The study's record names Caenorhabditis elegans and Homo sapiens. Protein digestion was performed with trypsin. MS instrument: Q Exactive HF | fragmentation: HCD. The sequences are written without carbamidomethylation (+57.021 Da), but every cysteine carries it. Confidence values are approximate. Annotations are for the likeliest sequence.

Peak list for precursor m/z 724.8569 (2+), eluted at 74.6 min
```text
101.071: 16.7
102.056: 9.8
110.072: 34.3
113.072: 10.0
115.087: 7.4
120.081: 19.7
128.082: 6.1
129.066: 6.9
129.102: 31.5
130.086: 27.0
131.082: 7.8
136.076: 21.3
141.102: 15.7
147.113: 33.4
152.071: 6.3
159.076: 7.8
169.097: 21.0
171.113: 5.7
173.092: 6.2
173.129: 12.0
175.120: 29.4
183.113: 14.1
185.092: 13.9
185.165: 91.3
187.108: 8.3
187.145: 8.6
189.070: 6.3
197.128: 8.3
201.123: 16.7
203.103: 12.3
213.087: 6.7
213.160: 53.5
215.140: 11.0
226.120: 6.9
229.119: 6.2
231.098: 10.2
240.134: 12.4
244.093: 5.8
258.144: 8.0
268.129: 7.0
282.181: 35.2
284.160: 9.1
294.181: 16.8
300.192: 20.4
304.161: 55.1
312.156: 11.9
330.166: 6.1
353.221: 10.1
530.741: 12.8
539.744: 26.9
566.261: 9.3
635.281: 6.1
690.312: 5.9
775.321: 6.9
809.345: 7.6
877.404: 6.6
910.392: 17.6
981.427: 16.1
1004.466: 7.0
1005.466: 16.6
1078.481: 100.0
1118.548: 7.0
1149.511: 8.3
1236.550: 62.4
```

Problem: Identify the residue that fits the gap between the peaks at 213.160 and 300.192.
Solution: A difference of 87.032 is observed; it matches serine (S), residue mass 87.032.

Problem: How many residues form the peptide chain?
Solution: Peptide length = 13 residues.

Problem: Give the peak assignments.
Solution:
ion	m/z
y(9)	1078.481
a(2)	185.165
y(11)	1236.550
y(2)	304.161
b(2)	213.160
b(3)-H2O	282.181
y(1)	175.120
y(9)++	539.744
internal-AP	169.097
b(3)	300.192
imm(F)	120.081
y(7)	910.392
y(8)	981.427
internal-AP-CO	141.102
y(9)-H2O++	530.741
internal-APA	240.134
b(4)-H2O	353.221
imm(E)	102.056
y(4)	566.261
y(10)	1149.511
internal-VS	187.108
internal-VSA	258.144
internal-SA-CO	131.082
internal-SA	159.076
y(6)	809.345
internal-AT	173.092
internal-NE	244.093

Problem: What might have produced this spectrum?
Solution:
  IVSAPATNEFDER (prob. 99%)

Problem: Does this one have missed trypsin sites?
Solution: No missed cleavages.

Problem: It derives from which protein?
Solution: Target of rapamycin homolog (let-363, Q95Q95, Caenorhabditis elegans), residues 26 to 38.